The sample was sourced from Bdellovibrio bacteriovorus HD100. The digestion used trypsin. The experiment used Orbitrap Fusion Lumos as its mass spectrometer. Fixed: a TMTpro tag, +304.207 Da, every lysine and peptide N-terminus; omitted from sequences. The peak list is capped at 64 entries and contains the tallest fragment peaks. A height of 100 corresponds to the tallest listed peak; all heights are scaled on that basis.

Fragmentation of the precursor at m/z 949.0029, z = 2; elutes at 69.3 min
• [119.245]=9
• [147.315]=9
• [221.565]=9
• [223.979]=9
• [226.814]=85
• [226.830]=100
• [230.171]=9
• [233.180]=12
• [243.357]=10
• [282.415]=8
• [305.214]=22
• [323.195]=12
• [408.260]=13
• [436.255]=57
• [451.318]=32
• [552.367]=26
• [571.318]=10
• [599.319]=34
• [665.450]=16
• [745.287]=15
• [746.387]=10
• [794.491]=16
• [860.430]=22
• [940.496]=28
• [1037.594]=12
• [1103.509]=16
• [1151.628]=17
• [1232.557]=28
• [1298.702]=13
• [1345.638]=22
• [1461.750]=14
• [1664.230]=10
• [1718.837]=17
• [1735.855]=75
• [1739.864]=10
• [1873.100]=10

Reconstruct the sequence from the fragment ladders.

The precursor m/z of 949.0029 at charge 2+ translates to a neutral mass of 1895.991 Da.

y ions, from the C-terminus, starting at water plus a proton (19.018):
y1 451.318: +432.300 = K(+304.21)
y2 552.367: +101.049 = T
y3 665.450: +113.083 = L/I
y4 794.491: +129.041 = E
y6 1037.594: +243.103 = a gap, perhaps D + Q, or E + N, or G + W
y7 1151.628: +114.034 = N
y8 1298.702: +147.074 = F
y9 1461.750: +163.048 = Y
The last y ion falls 435.25 short of MH+, which corresponds to M with the terminal +304.21

Start at 1.007 (a proton) and follow the b series from the N-terminus:
b1 436.255: +435.248 = M with the terminal +304.21
b2 599.319: +163.064 = Y
b3 746.387: +147.068 = F
b4 860.430: +114.043 = N
b6 1103.509: +243.079 = a gap, perhaps D + Q, or E + N
b7 1232.557: +129.048 = E
b8 1345.638: +113.081 = L/I
From the last b ion to the whole peptide (MH+ - H2O): 533.35 = a gap, perhaps K(+304.21) + T

The steps fix MYFN[243.079 Da]ELTK, where a mass stands for residues that they leave open. I and L are not distinguished.

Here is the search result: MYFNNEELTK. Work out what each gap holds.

243.079 = NE (calculated 243.086)
The peptide's calculated mass is 1895.995 Da.

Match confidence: 0.99
Peaks accounted for: 305.214 = intact tag, 408.260 = a1+, 436.255 = b1+, 451.318 = y1+, 552.367 = y2+, 571.318 = a2+, 599.319 = b2+, 665.450 = y3+, 746.387 = b3+, 794.491 = y4+, 860.430 = b4+, 940.496 = p-NH3++, 1037.594 = y6+, 1103.509 = b6+, 1151.628 = y7+, 1232.557 = b7+, 1298.702 = y8+, 1345.638 = b8+, 1461.750 = y9+